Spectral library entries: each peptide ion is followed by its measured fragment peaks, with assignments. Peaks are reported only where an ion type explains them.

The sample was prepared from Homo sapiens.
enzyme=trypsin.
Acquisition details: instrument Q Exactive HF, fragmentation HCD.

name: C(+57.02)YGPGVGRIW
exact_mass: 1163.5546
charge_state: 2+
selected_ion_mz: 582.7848
|ProductMz|Rel. Int.|annotation|
|:---|:---|:---|
|86.097|30|immonium L/I|
|133.043|25|a1|
|136.076|8|immonium Y|
|205.097|15|y1|
|296.106|100|a2|
|324.100|21|b2|
|381.122|30|b3|
|392.727|18|y7++|
|531.307|31|y4|
|687.390|21|y6|
|784.449|45|y7|
|841.470|86|y8|
|1004.519|8|y9|
Reliability: 0.99

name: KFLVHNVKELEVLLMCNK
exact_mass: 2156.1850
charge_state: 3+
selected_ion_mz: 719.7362
|ProductMz|Rel. Int.|annotation|
|:---|:---|:---|
|186.125|49|b3-H2O++|
|261.158|47|y2|
|364.163|37|y3|
|495.208|67|y4|
|608.290|60|y5|
|625.387|52|b5|
|669.393|47|b11++|
|721.382|100|y6|
|820.457|68|y7|
|835.451|47|y14++|
|838.500|68|b7|
|949.494|92|y8|
|1015.052|44|y17++|
|1191.604|59|y10|
Reliability: 0.99